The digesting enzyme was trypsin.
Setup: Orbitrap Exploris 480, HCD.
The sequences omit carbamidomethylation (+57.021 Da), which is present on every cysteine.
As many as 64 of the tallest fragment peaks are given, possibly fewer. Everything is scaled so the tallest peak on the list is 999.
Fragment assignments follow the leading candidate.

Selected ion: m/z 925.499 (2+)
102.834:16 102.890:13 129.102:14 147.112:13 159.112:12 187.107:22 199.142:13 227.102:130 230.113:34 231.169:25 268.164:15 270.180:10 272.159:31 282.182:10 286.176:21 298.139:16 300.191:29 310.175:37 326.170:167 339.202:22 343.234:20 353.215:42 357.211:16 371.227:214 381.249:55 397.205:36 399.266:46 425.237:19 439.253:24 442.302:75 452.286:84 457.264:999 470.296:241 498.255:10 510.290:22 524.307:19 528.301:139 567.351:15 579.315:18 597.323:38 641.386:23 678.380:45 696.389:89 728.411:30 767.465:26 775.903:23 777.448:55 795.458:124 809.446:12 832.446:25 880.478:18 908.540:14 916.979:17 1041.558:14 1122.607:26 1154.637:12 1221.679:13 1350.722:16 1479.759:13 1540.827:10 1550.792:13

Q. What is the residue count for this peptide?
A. The peptide has 17 residues.

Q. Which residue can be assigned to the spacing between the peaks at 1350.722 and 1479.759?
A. The residue mass of glutamate (E) is 129.043, which matches the gap of 129.037.

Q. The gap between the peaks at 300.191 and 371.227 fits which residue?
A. The gap equals 71.036 and corresponds to alanine (A), which has a residue mass of 71.037.

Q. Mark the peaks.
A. 371.227 = b4; 353.215 = b4-H2O; 310.175 = y2; 300.191 = b3; 1122.607 = y10; 832.446 = y15++; 775.903 = y14++; 187.107 = b2; 343.234 = a4; 880.478 = y8; 916.979 = precursor-NH3++; 1350.722 = y12; 129.102 = y1-H2O; 1041.558 = b10; 1550.792 = y14; 1479.759 = y13; 147.112 = y1; 1221.679 = y11; 809.446 = y7; 1154.637 = b11; 159.112 = a2; 282.182 = b3-H2O; 1540.827 = b15

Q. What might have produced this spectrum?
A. SVIAEEVNKALSEAVYK (very high)

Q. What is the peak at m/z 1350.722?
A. m/z 1350.722 represents y12, namely the last 12 residues (EVNKALSEAVYK), charge 1+.